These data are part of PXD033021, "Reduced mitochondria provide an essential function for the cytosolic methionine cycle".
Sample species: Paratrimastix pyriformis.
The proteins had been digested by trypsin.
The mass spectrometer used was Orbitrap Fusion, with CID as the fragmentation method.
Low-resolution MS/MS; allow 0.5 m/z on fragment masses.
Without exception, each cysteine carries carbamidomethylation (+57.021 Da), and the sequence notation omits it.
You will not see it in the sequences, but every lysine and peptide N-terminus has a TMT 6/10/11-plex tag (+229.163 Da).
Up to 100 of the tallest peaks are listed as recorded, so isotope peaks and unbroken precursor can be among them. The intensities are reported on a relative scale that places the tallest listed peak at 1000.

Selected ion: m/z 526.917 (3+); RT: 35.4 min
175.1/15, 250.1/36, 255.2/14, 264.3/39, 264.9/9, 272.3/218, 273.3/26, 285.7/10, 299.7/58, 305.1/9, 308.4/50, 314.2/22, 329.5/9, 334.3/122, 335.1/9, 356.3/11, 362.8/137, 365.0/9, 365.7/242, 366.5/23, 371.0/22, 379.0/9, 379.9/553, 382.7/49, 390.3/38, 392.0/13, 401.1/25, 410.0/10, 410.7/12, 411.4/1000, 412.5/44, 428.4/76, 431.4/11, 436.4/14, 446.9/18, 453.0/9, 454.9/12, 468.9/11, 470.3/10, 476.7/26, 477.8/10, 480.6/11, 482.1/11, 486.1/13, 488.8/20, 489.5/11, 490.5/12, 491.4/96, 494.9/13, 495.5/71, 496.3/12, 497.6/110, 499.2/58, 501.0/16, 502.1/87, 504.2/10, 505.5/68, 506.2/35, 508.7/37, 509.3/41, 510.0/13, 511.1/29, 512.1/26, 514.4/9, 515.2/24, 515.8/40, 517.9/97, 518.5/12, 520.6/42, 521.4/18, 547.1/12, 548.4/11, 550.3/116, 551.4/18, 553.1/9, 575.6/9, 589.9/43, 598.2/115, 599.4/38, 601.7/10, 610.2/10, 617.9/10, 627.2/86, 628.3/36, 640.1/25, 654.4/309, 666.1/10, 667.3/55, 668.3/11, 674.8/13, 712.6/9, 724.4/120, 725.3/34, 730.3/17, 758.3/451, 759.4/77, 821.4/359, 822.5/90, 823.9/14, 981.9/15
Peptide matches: {"CHACPPPEEPR": "99%"}
Theoretical neutral mass: 1577.7282 Da; Share of listed intensity explained: 68%; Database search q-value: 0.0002; From protein: F-box domain-containing protein (PAPYR_1809, A0ABQ8UY73); Position in protein: 967-977; Organism: Paratrimastix pyriformis; Observed mass: 1577.729 Da; Stretches of unproven order: P7-E8, P10-R11
Peak identities: {"264.3": "b2^2+", "272.3": "y2", "299.7": "b3^2+", "314.2": "y5^2+", "362.8": "y6^2+", "379.9": "b4^2+", "390.3": "b1", "401.1": "y3", "411.4": "y7^2+", "428.4": "b5^2+", "476.7": "b6^2+", "491.4": "y8^2+", "499.2": "a2", "509.3": "b2-H2O", "517.9": "y9-H2O^2+", "589.9": "b8^2+", "598.2": "b3", "627.2": "y5", "628.3": "y5 13C", "654.4": "b9^2+", "724.4": "y6", "725.3": "y6 13C", "758.3": "b4", "759.4": "b4 13C", "821.4": "y7", "822.5": "y7 13C"}